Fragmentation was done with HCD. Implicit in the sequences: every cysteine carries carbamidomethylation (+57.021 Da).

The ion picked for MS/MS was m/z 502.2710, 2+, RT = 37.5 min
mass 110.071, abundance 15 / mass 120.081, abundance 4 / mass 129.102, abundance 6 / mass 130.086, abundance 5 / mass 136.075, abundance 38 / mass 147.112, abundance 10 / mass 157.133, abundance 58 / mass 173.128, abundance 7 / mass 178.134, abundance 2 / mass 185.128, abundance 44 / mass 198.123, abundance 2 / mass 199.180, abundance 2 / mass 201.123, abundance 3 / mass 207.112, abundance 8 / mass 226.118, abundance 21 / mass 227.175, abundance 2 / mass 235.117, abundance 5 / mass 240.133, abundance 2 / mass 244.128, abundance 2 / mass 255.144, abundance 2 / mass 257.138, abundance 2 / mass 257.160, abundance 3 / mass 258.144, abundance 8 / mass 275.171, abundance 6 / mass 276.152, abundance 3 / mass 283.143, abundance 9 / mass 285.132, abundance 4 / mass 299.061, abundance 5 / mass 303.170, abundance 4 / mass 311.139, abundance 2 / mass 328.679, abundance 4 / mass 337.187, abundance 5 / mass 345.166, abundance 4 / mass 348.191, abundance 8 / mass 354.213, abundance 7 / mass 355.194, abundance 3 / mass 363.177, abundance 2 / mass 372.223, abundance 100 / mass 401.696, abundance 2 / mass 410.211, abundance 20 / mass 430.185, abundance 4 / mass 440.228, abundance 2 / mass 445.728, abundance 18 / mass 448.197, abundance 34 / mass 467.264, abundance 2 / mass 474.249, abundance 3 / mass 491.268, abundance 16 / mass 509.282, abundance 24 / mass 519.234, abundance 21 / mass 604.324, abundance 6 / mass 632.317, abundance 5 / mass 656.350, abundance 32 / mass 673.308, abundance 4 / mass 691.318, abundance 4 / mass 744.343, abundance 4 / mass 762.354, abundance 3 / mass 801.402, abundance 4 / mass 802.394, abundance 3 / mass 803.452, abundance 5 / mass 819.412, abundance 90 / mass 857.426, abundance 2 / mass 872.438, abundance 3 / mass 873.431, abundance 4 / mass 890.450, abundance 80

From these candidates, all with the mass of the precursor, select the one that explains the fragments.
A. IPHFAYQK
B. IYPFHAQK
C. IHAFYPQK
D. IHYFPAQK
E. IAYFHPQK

Pick E, IAYFHPQK. b and y ions matched to peaks: 8 for A, 5 for B, 7 for C, 5 for D and 15 for E.

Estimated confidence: high
Fragment matches: 110.071 = immonium H; 120.081 = immonium F; 129.102 = y1-H2O+; 130.086 = y1-NH3+; 136.075 = immonium Y; 147.112 = y1+; 157.133 = a2+; 185.128 = b2+; 198.123 = internal-PQ-CO; 226.118 = internal-PQ; 235.117 = internal-HP; 255.144 = y4++; 257.138 = internal-FH-CO; 257.160 = y2-H2O+; 258.144 = y2-NH3+; 275.171 = y2+; 283.143 = internal-YF-CO; 285.132 = internal-FH; 311.139 = internal-YF; 328.679 = y5++; 348.191 = b3+; 354.213 = y3-H2O+; 355.194 = y3-NH3+; 363.177 = internal-HPQ; 372.223 = y3+; 401.696 = y6-NH3++; 410.211 = y6++; 445.728 = y7++; 448.197 = internal-YFH; 491.268 = y4-H2O+; 509.282 = y4+; 519.234 = internal-AYFH; 604.324 = a5+; 632.317 = b5+; 656.350 = y5+; 802.394 = y6-NH3+; 819.412 = y6+; 857.426 = b7+; 873.431 = y7-NH3+; 890.450 = y7+